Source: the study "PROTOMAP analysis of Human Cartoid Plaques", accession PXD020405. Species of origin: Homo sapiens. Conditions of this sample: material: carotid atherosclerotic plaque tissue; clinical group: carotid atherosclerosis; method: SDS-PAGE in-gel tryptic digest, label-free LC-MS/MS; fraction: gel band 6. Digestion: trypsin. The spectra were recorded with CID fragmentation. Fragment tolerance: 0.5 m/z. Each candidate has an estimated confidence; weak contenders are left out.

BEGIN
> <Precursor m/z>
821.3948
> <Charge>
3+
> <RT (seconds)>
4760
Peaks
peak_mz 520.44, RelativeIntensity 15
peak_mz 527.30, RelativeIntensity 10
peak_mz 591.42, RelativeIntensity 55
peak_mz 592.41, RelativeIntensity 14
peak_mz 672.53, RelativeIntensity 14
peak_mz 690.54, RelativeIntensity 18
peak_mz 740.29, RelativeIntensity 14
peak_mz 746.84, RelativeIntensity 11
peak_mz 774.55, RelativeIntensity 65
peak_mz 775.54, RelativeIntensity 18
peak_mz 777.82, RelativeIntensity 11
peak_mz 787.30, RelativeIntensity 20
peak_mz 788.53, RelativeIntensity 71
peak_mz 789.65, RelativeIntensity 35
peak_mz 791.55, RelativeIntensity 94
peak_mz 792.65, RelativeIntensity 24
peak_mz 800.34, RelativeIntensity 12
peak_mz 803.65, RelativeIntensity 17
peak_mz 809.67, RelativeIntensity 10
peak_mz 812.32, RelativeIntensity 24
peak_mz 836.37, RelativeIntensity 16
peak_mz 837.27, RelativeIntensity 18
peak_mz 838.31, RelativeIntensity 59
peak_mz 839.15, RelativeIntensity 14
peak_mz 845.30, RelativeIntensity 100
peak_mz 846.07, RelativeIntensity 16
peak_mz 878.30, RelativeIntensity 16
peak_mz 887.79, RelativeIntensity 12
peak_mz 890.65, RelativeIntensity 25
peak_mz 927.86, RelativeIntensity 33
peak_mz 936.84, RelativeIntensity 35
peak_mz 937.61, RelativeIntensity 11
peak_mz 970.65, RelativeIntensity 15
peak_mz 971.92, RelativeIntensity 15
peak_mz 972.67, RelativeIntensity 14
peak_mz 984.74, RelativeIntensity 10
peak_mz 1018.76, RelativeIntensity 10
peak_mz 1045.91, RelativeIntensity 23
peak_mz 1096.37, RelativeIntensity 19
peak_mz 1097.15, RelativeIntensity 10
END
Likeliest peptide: RQEC[+71.0371]SIPVC[+57.0215]GQDQVTVAM[+15.9949]TPR
Confidence: 0.60
Other possibilities: RQEC[+71.0371]SIPVC[+57.0215]GQDQVTVAMTP[+15.9949]R (prob. 0.05)
Neutral mass: 2461.163 Da
Fragment annotation, assuming the first: 791.55 is y(7); 788.53 is b(6); 774.55 is y(7)-17; 838.31 is y(15)^2; 591.42 is y(5); 936.84 is b(16)^2; 890.65 is y(8); 792.65 is y(7) iso1; 1045.91 is b(18)^2; 787.30 is b(13)^2; 1096.37 is b(19)^2; 690.54 is y(6); 775.54 is y(7)-17 iso1; 520.44 is y(4); 740.29 is y(13)^2; 592.41 is y(5) iso1; 672.53 is y(6)-18; 984.74 is b(8); 1018.76 is y(9)